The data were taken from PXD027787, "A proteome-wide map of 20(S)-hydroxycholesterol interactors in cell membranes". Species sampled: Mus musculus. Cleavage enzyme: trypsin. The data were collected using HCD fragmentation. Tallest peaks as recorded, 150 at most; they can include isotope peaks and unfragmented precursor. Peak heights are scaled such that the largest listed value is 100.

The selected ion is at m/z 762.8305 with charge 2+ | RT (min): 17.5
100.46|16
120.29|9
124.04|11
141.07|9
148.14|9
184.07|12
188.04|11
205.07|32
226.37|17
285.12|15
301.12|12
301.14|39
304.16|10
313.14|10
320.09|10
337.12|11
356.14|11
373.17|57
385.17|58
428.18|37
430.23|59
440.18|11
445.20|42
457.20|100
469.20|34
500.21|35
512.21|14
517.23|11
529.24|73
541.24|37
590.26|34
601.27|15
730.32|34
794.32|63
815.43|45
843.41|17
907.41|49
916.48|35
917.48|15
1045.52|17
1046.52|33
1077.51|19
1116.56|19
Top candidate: GM(ox)DQGLLGM(ox)C(cam)PGEK
P(correct): 99%
Mods: oxidation on M2, oxidation on M9 and carbamidomethylation on C10
Elemental formula: C60H101N17O23S3
Theoretical neutral mass: 1523.6418 Da
Error: +3.0 ppm
Matched intensity: 31%
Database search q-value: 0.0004
From protein: Peptidyl-prolyl cis-trans isomerase FKBP10 (Fkbp10, Q61576)
Taxon: Mus musculus
Observed mass: 1523.646 Da
Annotated peaks: 430.23 is y4 | 590.26 is y5 | 794.32 is y7 | 907.41 is y8 | 1077.51 is y10 | 205.07 is b2 | 320.09 is b3 | 730.32 is y7-CH4SO | 843.41 is y8-CH4SO | 445.20 is y8-H2O++ | 141.07 is b2-CH4SO | 301.12 is internal DQG